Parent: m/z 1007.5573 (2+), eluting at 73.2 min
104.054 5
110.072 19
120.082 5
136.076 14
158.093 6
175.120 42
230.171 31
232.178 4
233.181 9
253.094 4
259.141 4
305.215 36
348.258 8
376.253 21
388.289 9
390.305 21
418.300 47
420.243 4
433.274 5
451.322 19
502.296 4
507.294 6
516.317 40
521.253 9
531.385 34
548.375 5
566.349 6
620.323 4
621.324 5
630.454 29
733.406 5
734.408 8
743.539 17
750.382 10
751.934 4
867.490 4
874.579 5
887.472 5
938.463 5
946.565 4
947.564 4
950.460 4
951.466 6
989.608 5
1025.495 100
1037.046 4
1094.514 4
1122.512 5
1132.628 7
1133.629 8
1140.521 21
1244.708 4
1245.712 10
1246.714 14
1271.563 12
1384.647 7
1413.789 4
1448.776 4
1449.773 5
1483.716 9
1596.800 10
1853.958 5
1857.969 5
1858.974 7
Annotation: {"y1": 175.120, "y4": 516.317, "y8": 938.463, "y9": 1025.495, "y10": 1140.521, "y11": 1271.563, "y12": 1384.647, "y13": 1483.716, "y14": 1596.800, "b1": 418.300, "b2": 531.385, "b3": 630.454, "b4": 743.539, "b5": 874.579, "b6": 989.608, "y1-NH3": 158.093, "y10-H2O": 1122.512, "a1": 390.305, "imm M": 104.054, "imm Y": 136.076, "cleaved tag": 305.215}
What it could be: {"(tmtpro)-IIVIMDSYGSDLVER": "99%"}
Elemental formula: C83[13C]7H149N19[15N]2O28S | Calculated monoisotopic mass: 2013.0777 Da | Precursor error: +11.1 ppm | Matched intensity: 60% | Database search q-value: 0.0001 | From protein: Long-chain-fatty-acid--CoA ligase 1 (Acsl1, P41216) | Position in protein: 224-238 | Species: Mus musculus | Stretches of unproven order: Y8-D11, L12-E14

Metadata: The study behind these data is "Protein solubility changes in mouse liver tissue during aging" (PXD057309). Origin (species): Mus musculus. Recorded for this sample: run type: fraction series; material: liver; fraction: 48. Enzymatic digestion was performed using trypsin. Instrument: Orbitrap Exploris 480 (fragmentation by HCD).